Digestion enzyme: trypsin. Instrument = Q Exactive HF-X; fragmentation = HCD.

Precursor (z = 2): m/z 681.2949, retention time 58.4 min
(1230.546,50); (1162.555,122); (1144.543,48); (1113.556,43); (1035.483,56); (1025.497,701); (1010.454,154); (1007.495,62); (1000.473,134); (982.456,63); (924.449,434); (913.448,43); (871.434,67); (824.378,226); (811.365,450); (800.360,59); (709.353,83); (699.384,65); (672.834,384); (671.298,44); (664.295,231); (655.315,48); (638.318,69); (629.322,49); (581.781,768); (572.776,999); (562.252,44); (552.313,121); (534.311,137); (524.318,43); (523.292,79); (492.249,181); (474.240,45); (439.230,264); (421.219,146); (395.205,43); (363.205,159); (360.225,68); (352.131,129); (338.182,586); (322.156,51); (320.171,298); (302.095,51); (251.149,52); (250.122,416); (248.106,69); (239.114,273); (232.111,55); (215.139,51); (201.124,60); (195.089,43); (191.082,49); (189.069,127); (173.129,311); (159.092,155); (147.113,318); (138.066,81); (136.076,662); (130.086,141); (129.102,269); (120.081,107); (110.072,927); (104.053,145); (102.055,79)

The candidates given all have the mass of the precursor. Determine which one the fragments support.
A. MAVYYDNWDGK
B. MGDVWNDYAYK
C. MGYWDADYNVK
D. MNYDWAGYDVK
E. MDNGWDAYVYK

Candidate C.

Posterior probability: 99%
Identified fragments: immonium M (104.053), y1-H2O (129.102), y1-NH3 (130.086), immonium Y (136.076), y1 (147.113), immonium W (159.092), b2 (189.069), b3 (352.131), y3 (360.225), y4 (523.292), y5 (638.318), y6 (709.353), y7 (824.378), y8 (1010.454), y10 (1230.546)